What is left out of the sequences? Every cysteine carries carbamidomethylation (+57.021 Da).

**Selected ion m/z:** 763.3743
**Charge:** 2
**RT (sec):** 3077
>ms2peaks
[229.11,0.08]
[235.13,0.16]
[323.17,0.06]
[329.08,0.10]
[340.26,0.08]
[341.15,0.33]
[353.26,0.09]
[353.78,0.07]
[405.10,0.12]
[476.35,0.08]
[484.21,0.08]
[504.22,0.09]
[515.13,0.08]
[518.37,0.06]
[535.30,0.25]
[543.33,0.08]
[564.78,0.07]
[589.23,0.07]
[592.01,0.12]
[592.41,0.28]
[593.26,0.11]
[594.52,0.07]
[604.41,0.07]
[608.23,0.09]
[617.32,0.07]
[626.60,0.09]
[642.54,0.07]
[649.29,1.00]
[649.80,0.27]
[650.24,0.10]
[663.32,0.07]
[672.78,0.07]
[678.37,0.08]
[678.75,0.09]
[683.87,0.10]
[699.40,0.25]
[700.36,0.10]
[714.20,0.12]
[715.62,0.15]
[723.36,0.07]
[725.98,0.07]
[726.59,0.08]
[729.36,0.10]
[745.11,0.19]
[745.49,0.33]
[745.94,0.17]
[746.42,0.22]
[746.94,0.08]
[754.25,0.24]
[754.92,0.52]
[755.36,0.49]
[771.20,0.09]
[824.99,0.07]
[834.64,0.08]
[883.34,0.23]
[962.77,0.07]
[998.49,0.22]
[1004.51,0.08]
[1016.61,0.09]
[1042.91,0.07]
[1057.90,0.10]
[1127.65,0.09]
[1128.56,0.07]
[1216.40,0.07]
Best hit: LDGIEDKYTTASGR (high, 99%)
Chemical formula: C64H104N18O25 | Monoisotopic mass: 1524.7420 Da | Precursor error: -5.2 ppm | From protein: Aminopeptidase N (AB1Y20_008908, A0AB34K2L6) | Location: 233-246 | Organism: Prymnesium parvum | Precursor neutral mass: 1524.734 Da | Stretches of unproven order: L1-D2, G3-I4, T10-A11, S12-R14
Ion assignments: 649.29 is y12(2+), 755.36 is y7, 592.41 is y6, 883.34 is y8, 998.49 is y9, 593.26 is y6 iso1, 1127.65 is y10, 771.20 is b7, 229.11 is b2, 604.41 is b11(2+), 1128.56 is y10 iso1, 518.37 is b9(2+)

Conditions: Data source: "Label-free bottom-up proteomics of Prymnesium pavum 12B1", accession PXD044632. Species sampled: Prymnesium parvum. Conditions of this sample: strain: 12B1; material: lyophilized cell pellet; extract: tryptic peptides (urea/SDS lysate). Digestion protease: trypsin. MS/MS on Orbitrap Fusion, fragmentation by CID. Fragment tolerance: 0.5 m/z.